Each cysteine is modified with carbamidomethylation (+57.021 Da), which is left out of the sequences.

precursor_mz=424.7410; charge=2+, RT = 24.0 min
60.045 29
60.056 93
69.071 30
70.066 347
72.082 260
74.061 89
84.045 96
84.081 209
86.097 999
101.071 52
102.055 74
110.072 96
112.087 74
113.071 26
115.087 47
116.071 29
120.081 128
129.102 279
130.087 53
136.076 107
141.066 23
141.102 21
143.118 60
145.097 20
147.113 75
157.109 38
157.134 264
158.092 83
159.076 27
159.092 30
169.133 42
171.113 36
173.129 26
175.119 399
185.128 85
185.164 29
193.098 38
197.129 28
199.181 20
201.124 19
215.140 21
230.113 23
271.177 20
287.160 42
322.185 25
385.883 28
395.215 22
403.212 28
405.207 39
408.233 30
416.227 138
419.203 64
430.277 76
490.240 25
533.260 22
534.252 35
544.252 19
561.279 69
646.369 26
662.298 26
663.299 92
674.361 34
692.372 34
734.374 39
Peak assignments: 175.12 is y1 +R | 430.28 is y4 +AAL | 692.37 is y6 +FD | 419.20 is b3 +RFD | 490.24 is b4 +A | 561.28 is b5 +A | 674.36 is b6 +L | 157.11 is y1-H2O | 158.09 is y1-NH3 | 271.18 is y2-NH3 | 544.25 is b5-NH3 | 646.37 is a6 | 416.23 is p-NH3²⁺ | 86.10 is immonium L/I | 112.09 is immonium R-NH3 | 120.08 is immonium F
Assignment: RFDAALR
P(correct): 99%
Mods: none
Molecular formula: C37H61N13O10
Calculated mass: 847.4664 Da
Matched intensity: 41%
Backbone bonds with an ion: 5 of 6
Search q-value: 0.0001

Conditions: The sample derives from Moorella thermoacetica ATCC 39073. Recorded for this sample: strain: ATCC 39073; material: spores; treatment: sporulation at 55 °C; medium: meat liver agar; extract: total spore protein extract. The sample was digested using trypsin. Spectra were recorded on Exactive Plus using HCD fragmentation.